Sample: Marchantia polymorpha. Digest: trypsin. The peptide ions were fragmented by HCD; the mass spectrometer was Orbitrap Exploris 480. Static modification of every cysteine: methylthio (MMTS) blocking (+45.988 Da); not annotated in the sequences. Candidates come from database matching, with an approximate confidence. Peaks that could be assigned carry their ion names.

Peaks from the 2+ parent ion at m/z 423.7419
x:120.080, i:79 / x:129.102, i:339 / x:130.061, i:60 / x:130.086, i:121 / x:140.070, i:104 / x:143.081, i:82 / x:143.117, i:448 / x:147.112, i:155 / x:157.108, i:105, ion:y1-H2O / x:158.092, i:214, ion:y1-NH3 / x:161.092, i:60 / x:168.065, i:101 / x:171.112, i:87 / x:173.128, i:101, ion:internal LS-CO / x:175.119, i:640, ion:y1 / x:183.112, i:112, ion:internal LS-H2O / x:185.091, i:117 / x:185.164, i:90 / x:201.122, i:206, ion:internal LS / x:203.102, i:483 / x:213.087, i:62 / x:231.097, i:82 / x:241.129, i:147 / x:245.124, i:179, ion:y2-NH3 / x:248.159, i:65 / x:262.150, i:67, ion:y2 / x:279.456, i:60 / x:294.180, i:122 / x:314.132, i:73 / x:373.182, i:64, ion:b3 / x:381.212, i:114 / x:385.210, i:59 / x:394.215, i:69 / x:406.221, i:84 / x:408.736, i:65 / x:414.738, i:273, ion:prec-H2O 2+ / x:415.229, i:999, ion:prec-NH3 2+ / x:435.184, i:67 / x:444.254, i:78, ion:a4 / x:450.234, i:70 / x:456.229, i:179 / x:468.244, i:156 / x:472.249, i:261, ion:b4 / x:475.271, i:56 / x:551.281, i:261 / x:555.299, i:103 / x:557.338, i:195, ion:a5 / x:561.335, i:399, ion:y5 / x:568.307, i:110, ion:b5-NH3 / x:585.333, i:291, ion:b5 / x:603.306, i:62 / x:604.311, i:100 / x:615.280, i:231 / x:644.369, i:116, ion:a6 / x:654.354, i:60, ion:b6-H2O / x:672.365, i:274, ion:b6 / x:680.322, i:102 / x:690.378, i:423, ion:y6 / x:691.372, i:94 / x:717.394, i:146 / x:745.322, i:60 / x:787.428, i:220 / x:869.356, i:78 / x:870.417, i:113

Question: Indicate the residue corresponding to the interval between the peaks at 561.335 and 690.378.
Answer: Gap: 129.043 | Match: glutamate (E) | Residue mass: 129.043

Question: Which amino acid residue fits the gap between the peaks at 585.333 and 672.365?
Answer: The gap is 87.032, which matches serine (S), residue mass 87.032.

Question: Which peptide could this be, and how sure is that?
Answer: RESVLSR [99%]

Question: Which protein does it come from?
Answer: COR domain-containing protein (Mp_1g27080, A0AAF6AUR5), residues 70 to 76.

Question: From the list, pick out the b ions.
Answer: b3, b4, b5 and b6.

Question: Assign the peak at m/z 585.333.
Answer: It is b5 at m/z 585.333: the first 5 residues (RESVL), charge 1+.

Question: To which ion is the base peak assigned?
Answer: The peak at m/z 415.229 is assigned to prec-NH3 2+, which represents the whole peptide after loss of ammonia.